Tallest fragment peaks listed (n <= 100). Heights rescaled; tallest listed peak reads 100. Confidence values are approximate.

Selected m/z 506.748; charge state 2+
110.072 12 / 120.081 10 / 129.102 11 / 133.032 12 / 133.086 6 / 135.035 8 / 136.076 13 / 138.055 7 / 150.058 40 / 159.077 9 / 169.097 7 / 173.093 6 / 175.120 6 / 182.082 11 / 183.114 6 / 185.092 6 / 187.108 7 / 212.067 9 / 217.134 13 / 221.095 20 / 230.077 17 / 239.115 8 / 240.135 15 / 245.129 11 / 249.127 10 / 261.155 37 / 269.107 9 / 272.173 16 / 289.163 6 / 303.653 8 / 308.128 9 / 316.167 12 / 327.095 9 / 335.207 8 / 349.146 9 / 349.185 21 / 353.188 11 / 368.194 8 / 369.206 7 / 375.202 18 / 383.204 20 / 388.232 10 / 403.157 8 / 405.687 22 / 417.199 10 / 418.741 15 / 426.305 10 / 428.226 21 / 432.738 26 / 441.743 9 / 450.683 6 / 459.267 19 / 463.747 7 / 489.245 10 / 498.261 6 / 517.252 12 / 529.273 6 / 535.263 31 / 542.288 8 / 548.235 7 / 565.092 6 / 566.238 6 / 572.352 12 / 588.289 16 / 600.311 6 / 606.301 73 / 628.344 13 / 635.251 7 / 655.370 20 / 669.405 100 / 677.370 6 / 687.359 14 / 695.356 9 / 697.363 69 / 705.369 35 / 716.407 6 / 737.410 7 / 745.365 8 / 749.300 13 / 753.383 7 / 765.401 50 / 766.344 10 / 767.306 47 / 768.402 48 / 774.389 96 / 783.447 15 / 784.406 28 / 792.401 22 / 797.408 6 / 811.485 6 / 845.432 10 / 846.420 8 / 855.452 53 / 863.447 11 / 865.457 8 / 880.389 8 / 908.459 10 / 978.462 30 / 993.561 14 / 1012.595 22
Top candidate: HTPGAAAVSAM
P(correct): 55%
Not ruled out: HTPAGAAVSAM (confidence 20%)
Interpreted peaks (best match):
110.07 → imm H
150.06 → y1
221.10 → y2
239.12 → b2
303.65 → b7^2+
308.13 → y3
353.19 → b8^2+
368.19 → int. PGAAA
517.25 → b6-H2O
535.26 → b6
588.29 → b7-H2O
606.30 → b7
677.37 → a8
687.36 → b8-H2O
705.37 → b8
774.39 → y9
792.40 → b9
845.43 → b10-H2O
Apparently also in the isolation window: SAAELRHVM/2 at m/z 507.26, with b2 159.08, y2 249.13, y4 542.29, b6 628.34, y5 655.37, b7 765.40, y7 855.45

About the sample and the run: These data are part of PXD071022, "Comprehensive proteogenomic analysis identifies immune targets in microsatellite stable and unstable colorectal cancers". The sample was prepared from Homo sapiens. Recorded for this sample: material: primary tumor tissue (colon); clinical group: colorectal adenocarcinoma; extract: HLA class I peptides (W6/32 immunoprecipitation). No protease was added before measurement. Instrument for these spectra: Orbitrap Ascend.